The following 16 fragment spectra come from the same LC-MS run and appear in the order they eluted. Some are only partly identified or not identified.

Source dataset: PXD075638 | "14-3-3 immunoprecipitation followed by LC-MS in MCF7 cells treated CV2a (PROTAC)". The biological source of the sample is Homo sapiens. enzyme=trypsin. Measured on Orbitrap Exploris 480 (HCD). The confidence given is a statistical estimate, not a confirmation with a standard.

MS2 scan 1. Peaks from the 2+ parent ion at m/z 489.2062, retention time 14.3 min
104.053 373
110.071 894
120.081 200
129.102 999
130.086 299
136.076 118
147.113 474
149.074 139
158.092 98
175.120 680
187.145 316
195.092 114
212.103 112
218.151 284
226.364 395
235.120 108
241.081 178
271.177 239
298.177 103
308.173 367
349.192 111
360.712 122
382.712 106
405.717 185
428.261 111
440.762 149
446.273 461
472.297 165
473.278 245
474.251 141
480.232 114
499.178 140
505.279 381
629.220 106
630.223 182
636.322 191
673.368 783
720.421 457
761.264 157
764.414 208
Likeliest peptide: QEE[-18.0106]EMMAK
Estimated confidence: 40%
Next best: QEEE[-18.0106]MMAK (confidence 40%)
Localization is not certain.
Peak assignments (top candidate): 129.102 (y1-H2O), 147.113 (y1), 104.053 (Imm-M), 130.086 (y1-NH3), 218.151 (y2), 241.081 (b2-NH3), 480.232 (y4), 349.192 (y3), 629.220 (b5)

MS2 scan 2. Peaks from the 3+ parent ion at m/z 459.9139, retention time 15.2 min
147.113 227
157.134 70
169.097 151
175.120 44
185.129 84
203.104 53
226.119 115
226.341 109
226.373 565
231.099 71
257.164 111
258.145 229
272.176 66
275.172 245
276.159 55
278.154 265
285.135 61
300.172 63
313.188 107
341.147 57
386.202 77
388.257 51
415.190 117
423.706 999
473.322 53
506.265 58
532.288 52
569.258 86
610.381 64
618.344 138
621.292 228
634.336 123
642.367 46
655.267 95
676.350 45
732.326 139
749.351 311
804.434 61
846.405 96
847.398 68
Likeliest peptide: QSVEND[-18.0106]IHGLRK
Estimated confidence: 20%
Next best: QSVE[-18.0106]NDIHGLRK (confidence 15%)
Localization is not certain.
Peak assignments (top candidate): 147.113 (y1), 655.267 (b6), 610.381 (y5), 473.322 (y4), 532.288 (y9++)

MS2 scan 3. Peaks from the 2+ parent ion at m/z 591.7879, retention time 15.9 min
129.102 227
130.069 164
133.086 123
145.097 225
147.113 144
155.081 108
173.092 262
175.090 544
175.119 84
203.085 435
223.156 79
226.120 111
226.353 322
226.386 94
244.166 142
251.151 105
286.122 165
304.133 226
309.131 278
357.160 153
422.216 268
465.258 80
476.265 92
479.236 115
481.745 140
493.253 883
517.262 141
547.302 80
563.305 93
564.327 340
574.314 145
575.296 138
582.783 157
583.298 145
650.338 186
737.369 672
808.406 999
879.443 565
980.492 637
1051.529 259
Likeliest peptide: MATAASSSSLEK
Estimated confidence: 99%
Peak assignments: 808.406 (y8), 737.369 (y7), 980.492 (y10), 879.443 (y9), 175.090 (a2), 203.085 (b2), 173.092 (internal AT), 1051.529 (y11), 129.102 (y1-H2O), 304.133 (b3), 145.097 (internal AT-CO), 650.338 (y6), 286.122 (b3-H2O), 582.783 (p-H2O++), 357.160 (b4-H2O), 147.113 (y1), 517.262 (y11-H2O++), 481.745 (y10-H2O++), 155.081 (internal AT-H2O), 563.305 (y5)

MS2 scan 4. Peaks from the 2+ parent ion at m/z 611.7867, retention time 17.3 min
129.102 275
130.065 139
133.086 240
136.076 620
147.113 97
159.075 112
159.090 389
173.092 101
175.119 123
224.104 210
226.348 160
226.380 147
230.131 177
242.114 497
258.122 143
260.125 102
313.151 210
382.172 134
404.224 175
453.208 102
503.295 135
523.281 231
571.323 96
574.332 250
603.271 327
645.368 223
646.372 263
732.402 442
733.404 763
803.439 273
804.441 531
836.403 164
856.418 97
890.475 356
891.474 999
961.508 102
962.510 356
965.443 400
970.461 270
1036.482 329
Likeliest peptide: WAEDSTEKEK
Estimated confidence: 70%
Peak assignments: 965.443 (y8), 159.090 (Imm-W), 1036.482 (y9), 603.271 (p-NH3++), 129.102 (y1-H2O), 230.131 (a2), 836.403 (y7), 258.122 (b2), 147.113 (y1)

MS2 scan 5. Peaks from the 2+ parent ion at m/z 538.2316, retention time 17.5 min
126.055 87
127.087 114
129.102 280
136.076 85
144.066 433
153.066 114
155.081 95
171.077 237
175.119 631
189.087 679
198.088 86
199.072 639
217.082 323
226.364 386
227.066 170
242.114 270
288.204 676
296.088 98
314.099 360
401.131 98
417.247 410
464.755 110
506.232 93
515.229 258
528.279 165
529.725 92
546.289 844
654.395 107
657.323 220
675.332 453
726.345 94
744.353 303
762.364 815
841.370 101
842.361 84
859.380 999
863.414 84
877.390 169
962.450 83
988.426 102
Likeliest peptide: DTD[-18.0106]SEEEIR
Estimated confidence: 75%
Next best: DTDS[-18.0106]EEEIR (confidence 10%)
Localization is not certain.
Peak assignments (top candidate): 859.380 (y7), 546.289 (y4), 762.364 (y6), 189.087 (a2), 288.204 (y2), 199.072 (b2-H2O), 175.119 (y1), 675.332 (y5), 417.247 (y3), 314.099 (b3), 217.082 (b2), 744.353 (y6-H2O), 657.323 (y5-H2O), 528.279 (y4-H2O), 841.370 (y7-H2O), 401.131 (b4), 296.088 (b3-H2O), 842.361 (y7-NH3)

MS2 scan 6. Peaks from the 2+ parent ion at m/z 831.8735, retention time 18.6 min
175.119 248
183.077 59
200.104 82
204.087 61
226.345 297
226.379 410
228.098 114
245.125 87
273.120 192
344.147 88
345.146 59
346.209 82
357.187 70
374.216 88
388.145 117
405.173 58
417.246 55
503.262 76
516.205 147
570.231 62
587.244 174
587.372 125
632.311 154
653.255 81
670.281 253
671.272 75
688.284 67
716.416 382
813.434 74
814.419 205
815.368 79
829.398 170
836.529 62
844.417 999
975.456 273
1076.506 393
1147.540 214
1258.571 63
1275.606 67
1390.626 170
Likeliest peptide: [+57.0215]-NTDQATMPDNTAAQK
Estimated confidence: 70%
Peak assignments: 844.417 (y8), 1076.506 (y10), 975.456 (y9), 670.281 (b6-H2O), 1147.540 (y11), 273.120 (b2), 587.244 (b5), 1390.626 (y13), 516.205 (b4), 388.145 (b3), 245.125 (a2), 200.104 (internal QA), 346.209 (y3), 671.272 (b6-NH3), 688.284 (b6), 1275.606 (y12), 1258.571 (y12-NH3), 417.246 (y4)

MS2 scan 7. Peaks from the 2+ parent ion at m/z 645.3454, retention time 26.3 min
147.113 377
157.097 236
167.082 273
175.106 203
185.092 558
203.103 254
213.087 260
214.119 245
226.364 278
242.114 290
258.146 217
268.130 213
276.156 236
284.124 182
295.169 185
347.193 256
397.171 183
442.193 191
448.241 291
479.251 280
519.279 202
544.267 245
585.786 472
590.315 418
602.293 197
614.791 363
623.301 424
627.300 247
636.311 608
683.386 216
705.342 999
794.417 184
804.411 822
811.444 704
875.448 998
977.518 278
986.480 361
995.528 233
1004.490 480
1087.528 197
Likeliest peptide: KAVQGAQQPSLY
Estimated confidence: 65%
Peak assignments: 811.444 (b8), 479.251 (y4), 977.518 (b10-H2O), 995.528 (b10), 683.386 (b7), 295.169 (y2), 794.417 (b8-NH3)

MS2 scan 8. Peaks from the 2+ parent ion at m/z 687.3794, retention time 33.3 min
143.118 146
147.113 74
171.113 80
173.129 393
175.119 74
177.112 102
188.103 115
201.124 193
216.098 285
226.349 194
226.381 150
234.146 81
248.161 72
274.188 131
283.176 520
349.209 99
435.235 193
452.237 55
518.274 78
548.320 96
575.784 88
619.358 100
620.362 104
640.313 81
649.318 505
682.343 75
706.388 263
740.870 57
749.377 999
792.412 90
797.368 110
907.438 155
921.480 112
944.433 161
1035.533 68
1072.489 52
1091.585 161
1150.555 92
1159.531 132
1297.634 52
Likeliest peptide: PGKGLSQSALPYR
Estimated confidence: 99%
Peak assignments: 283.176 (b3), 706.388 (y6), 435.235 (y3), 1091.585 (y10), 921.480 (y8), 619.358 (y5), 548.320 (y4), 175.119 (y1), 452.237 (y8-H2O++)

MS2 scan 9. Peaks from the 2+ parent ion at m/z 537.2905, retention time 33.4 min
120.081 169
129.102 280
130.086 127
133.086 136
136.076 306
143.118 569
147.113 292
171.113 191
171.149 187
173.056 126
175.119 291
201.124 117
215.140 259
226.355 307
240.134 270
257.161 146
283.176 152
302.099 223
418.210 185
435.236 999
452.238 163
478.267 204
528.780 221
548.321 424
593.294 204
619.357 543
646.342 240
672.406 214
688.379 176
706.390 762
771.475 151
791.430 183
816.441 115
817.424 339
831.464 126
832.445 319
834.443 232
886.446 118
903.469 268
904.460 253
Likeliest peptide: GLS[-18.0106]QSALPYR
Estimated confidence: 90%
Peak assignments: 435.236 (y3), 706.390 (y6), 143.118 (a2), 619.357 (y5), 548.321 (y4), 817.424 (y7-NH3), 136.076 (Imm-Y), 175.119 (y1), 240.134 (b3), 903.469 (y8), 834.443 (y7), 528.780 (p-NH3++), 171.113 (b2), 418.210 (y3-NH3), 688.379 (y6-H2O), 452.238 (y8++), 886.446 (y8-NH3), 816.441 (y7-H2O)

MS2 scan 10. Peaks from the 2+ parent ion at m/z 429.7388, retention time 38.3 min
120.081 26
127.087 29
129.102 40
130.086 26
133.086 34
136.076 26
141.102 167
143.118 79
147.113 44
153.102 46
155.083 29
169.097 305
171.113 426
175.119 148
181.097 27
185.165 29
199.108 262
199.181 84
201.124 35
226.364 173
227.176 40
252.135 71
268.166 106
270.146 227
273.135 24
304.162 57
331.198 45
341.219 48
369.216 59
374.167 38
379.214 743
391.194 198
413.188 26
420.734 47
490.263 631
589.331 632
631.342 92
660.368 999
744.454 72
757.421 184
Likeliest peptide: TPAVVSER
Estimated confidence: 99%
Peak assignments: 660.368 (y6), 379.214 (y7++), 589.331 (y5), 490.263 (y4), 171.113 (a2), 169.097 (internal PA), 199.108 (b2), 270.146 (b3), 391.194 (y3), 757.421 (y7), 141.102 (internal PA-CO), 175.119 (y1), 268.166 (internal PAV), 252.135 (b3-H2O), 369.216 (b4), 304.162 (y2), 341.219 (a4), 420.734 (p-H2O++), 374.167 (y3-NH3), 181.097 (b2-H2O)

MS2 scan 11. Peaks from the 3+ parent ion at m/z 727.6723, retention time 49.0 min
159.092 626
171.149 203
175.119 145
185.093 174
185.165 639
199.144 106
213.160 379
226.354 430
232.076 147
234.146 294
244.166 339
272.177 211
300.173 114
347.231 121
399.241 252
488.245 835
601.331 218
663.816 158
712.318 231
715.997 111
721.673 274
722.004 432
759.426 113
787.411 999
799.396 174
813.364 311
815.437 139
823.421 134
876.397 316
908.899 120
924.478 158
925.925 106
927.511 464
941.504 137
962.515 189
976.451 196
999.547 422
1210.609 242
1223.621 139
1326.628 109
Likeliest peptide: QTTVSNSQQAYQEAFEISK with a sodium ion in place of a proton (+21.982 Da) (unlocalised)
Estimated confidence: 40%
Peak assignments: 722.004 (p-NH3+++), 876.397 (y15++), 234.146 (y2), 721.673 (p-H2O+++), 976.451 (y17++), 347.231 (y3), 925.925 (y16++)

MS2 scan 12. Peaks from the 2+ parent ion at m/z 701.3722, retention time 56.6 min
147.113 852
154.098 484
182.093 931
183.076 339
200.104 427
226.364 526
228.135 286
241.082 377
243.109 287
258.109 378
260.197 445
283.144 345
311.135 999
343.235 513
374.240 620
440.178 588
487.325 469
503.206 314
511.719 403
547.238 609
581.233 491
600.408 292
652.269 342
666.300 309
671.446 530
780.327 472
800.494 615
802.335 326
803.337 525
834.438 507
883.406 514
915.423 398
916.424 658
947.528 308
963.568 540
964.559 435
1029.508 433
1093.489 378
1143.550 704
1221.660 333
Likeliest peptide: QAQE[-18.0106]YEALLNIK
Estimated confidence: 85%
Peak assignments: 311.135 (b3-NH3), 182.093 (b2-H2O), 147.113 (y1), 374.240 (y3), 800.494 (y7), 671.446 (y6), 487.325 (y4), 260.197 (y2), 200.104 (b2), 915.423 (b8), 183.076 (b2-NH3), 802.335 (b7), 600.408 (y5), 228.135 (internal LN)

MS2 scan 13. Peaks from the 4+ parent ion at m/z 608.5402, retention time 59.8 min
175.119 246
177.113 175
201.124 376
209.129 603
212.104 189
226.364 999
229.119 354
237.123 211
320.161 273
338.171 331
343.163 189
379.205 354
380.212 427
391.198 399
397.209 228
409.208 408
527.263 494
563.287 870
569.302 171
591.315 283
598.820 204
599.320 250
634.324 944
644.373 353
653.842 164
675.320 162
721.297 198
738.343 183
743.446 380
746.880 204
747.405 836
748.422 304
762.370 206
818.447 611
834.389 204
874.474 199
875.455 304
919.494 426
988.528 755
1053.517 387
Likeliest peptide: YSVFYYEIQNAPEQAC[+57.0215]HLAK
Estimated confidence: 60%
Peak assignments: 527.263 (y9++), 1053.517 (y9), 201.124 (y2-NH3), 675.320 (y12-NH3++)

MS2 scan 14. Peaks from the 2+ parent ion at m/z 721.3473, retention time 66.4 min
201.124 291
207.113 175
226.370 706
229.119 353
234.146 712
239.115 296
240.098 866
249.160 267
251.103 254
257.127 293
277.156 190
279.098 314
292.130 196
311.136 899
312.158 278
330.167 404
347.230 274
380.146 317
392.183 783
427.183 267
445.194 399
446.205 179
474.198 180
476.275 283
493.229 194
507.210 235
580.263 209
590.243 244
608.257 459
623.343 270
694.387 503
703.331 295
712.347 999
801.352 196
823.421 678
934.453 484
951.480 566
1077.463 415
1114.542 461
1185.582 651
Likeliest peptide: QQAYQEAFEISK
Estimated confidence: 90%
Peak assignments: 712.347 (p-H2O++), 311.136 (b3-NH3), 240.098 (b2-NH3), 234.146 (y2), 823.421 (y7), 1185.582 (y10), 951.480 (y8), 694.387 (y6), 934.453 (y8-NH3), 1114.542 (y9), 1077.463 (b9-H2O), 330.167 (internal EIS), 239.115 (b2-H2O), 257.127 (b2), 201.124 (internal IS), 476.275 (y4), 312.158 (internal EIS-H2O), 347.230 (y3), 623.343 (y5), 801.352 (b7-H2O), 292.130 (internal YQ), 474.198 (b4-NH3)

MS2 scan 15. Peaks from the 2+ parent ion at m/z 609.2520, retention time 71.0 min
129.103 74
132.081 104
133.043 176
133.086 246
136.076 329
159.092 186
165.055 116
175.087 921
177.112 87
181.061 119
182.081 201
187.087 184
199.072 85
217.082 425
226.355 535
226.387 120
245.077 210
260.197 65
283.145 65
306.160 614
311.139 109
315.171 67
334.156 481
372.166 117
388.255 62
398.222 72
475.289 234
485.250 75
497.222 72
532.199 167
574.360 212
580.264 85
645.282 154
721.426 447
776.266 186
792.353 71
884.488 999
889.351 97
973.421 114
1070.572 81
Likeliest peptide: DEC[+57.0215]SFHIFY
Estimated confidence: 75%
Peak assignments: 217.082 (a2), 136.076 (Imm-Y), 245.077 (b2), 182.081 (y1), 776.266 (b6), 133.043 (Imm-C(cam)), 973.421 (y7), 311.139 (y2-H2O), 889.351 (b7)

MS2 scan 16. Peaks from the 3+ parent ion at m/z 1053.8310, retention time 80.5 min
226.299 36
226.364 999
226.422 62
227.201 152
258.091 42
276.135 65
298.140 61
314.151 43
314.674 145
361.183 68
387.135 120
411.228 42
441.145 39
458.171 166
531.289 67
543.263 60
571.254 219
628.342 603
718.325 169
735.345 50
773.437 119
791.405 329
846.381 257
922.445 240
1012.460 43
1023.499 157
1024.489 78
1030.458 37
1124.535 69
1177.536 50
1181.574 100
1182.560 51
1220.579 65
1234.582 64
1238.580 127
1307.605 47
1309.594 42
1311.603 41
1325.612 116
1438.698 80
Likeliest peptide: C[+57.0215]PEAIFQPSFLGIESSGIHETTFN[+0.9840]SIM[+15.9949]K as its M+2 isotope
Estimated confidence: 80%
Next best: C[+57.0215]PEAIFQPSFLGIESSGIHETTFNSIM[+15.9949]K as its M+3 isotope (confidence 5%)
Deamidation and a 13C precursor both add about 1 Da.
Peak assignments (top candidate): 846.381 (b7), 571.254 (b5), 718.325 (b6), 458.171 (b4), 1023.499 (y9-CH4SO), 387.135 (b3), 1220.579 (y22++), 298.140 (internal PEA), 543.263 (a5), 1177.536 (b10), 1012.460 (b9-H2O), 258.091 (b2), 1030.458 (b9)